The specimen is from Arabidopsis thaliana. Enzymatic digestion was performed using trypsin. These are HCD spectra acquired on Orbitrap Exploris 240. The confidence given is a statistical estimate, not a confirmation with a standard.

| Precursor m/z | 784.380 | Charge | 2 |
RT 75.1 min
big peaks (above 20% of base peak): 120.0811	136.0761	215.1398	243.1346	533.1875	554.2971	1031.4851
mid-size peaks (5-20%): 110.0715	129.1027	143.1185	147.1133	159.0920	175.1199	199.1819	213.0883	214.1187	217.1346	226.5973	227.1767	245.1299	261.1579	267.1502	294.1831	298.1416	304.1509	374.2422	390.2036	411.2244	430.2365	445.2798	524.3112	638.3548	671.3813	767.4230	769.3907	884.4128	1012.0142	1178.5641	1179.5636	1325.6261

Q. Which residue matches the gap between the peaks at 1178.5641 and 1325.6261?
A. It works out to 147.0620, which fits phenylalanine (F) (residue mass 147.0684).

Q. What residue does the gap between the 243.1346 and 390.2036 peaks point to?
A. The peaks are 147.0690 apart, matching phenylalanine (F) with residue mass 147.0684.

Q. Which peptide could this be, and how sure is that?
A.
1. LEFFFDTNPYFK [99%]

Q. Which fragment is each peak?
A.
147.1133 → y1
294.1831 → y2
554.2971 → y4
769.3907 → y6
884.4128 → y7
1031.4851 → y8
1178.5641 → y9
1325.6261 → y10
243.1346 → b2
390.2036 → b3
129.1027 → y1-H2O
215.1398 → a2
120.0811 → imm(F)
136.0761 → imm(Y)
1179.5636 → y9 isotope

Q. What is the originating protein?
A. Nucleosome assembly protein 1;1 (NAP1;1, Q9SZI2), residues 172 to 183; the same sequence is also encoded elsewhere (other genes: 4).

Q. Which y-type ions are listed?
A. y1, y2, y4, y6, y7, y8, y9 and y10.

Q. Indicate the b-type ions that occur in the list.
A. b2 and b3.

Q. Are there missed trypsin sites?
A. No, none.